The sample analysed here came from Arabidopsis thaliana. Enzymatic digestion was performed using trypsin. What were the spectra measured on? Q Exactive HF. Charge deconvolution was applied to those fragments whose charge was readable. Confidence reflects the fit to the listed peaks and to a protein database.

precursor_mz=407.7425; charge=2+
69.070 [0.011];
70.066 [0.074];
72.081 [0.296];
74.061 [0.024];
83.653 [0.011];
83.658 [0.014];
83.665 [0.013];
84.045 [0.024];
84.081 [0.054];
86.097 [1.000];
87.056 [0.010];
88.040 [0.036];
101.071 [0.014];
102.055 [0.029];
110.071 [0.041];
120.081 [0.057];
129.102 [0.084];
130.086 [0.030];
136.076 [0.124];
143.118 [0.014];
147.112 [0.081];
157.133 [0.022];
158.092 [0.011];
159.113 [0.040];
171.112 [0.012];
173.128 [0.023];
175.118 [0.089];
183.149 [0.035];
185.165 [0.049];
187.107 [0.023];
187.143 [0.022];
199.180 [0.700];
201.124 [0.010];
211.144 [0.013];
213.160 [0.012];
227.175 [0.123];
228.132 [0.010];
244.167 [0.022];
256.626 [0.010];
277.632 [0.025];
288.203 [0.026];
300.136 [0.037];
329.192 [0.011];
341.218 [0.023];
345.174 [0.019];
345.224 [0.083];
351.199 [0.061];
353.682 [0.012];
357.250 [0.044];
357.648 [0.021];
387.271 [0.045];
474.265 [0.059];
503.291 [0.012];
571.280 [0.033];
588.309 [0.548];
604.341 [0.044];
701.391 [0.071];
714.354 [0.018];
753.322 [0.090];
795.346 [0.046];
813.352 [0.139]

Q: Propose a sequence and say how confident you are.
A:
#1 LINEGLR (secure, 98%)

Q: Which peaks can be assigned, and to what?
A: 175.118 y1, 288.203 y2, 345.224 y3, 474.265 y4, 588.309 y5, 701.391 y6, 351.199 y6²⁺, 227.175 b2, 341.218 b3, 158.092 y1-NH3, 571.280 y5-NH3, 199.180 a2, 143.118 int GL-CO, 171.112 int GL, 228.132 int IN, 84.045 Imm-E-H2O, 86.097 Imm-L/I, 87.056 Imm-N, 102.055 Imm-E